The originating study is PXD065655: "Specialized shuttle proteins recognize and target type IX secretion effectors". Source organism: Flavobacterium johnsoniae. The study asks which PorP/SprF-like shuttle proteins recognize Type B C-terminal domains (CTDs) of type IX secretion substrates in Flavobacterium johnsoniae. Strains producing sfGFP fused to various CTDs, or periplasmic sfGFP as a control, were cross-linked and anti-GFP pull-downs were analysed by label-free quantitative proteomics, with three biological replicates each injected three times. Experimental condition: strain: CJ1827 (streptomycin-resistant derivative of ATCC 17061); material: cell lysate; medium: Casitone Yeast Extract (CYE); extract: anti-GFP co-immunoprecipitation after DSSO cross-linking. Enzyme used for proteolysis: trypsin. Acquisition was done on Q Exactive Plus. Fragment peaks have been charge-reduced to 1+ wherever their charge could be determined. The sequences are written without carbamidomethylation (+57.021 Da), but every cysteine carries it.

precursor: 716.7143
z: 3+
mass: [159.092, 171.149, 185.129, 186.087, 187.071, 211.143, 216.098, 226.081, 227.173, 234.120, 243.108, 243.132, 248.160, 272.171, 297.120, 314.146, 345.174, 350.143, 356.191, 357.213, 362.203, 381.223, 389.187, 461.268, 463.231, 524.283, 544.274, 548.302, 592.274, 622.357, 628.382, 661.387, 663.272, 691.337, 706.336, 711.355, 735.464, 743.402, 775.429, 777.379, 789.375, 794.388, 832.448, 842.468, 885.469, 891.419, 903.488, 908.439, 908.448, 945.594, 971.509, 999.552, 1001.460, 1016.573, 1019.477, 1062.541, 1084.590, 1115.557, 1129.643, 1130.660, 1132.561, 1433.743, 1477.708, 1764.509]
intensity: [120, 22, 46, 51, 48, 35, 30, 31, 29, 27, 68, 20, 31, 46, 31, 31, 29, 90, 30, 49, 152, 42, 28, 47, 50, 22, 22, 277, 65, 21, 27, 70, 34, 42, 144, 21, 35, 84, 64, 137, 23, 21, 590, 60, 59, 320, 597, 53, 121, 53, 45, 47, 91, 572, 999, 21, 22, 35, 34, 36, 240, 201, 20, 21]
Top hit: KVEYGEANQILAGNISVNTK - very strong
Calculated monoisotopic mass: 2147.1222 Da | Explained intensity: 75% | Bond coverage: 14 of 19 | Measured neutral mass: 2147.121 Da | Specificity: one end was not made by the enzyme
Assigned peaks: 248.160 [y2], 362.203 [y3], 461.268 [y4], 548.302 [y5], 661.387 [y6], 775.429 [y7], 832.448 [y8], 903.488 [y9], 1016.573 [y10], 357.213 [b3], 706.336 [b6], 777.379 [b7], 891.419 [b8], 1019.477 [b9], 1132.561 [b10], 345.174 [y3-NH3], 885.469 [y9-H2O], 999.552 [y10-NH3], 211.143 [b2-NH3], 1001.460 [b9-H2O], 185.129 [int(LA)], 186.087 [int(AN)], 187.071 [int(GE)], 216.098 [int(NT)], 227.173 [int(IL)], 243.108 [int(NQ)], 314.146 [int(ANQ)], 356.191 [int(NQI)]